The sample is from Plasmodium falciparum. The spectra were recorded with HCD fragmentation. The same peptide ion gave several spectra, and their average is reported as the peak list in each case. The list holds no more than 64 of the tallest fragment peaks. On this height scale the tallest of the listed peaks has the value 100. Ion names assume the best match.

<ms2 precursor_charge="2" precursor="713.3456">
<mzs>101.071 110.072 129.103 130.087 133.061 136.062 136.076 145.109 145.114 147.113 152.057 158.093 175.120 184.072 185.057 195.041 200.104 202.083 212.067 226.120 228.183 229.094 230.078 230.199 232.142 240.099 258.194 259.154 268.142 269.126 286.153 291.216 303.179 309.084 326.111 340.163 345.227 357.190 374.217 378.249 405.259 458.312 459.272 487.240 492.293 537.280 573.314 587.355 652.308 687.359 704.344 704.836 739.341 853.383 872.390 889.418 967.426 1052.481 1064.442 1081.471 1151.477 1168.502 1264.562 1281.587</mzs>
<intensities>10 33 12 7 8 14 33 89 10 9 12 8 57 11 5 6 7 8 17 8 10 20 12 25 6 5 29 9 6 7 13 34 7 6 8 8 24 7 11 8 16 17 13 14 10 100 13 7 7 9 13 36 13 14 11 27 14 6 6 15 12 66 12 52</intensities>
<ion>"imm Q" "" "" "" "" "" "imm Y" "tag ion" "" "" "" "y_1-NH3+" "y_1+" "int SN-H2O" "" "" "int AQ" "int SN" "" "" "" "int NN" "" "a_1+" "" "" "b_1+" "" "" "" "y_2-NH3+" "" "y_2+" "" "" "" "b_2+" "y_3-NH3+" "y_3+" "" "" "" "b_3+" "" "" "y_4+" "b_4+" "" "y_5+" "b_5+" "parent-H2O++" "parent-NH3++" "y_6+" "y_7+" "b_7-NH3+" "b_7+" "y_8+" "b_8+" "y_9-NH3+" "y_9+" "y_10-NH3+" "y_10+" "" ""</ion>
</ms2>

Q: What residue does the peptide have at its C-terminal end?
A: Arginine (R)

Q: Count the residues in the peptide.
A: It has 11 residues.

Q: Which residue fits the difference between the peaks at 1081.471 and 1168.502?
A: A gap of 87.031 fits serine (S), residue mass 87.032.

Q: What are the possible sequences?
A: [iTRAQ4plex]-LSNNNSDYAQR
Estimated confidence: 99%

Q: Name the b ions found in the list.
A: b1, b2, b3, b4, b5, b7 and b8.

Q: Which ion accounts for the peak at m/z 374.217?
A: Peak at m/z 374.217, assigned y_3+: the last 3 residues (AQR), charge 1+.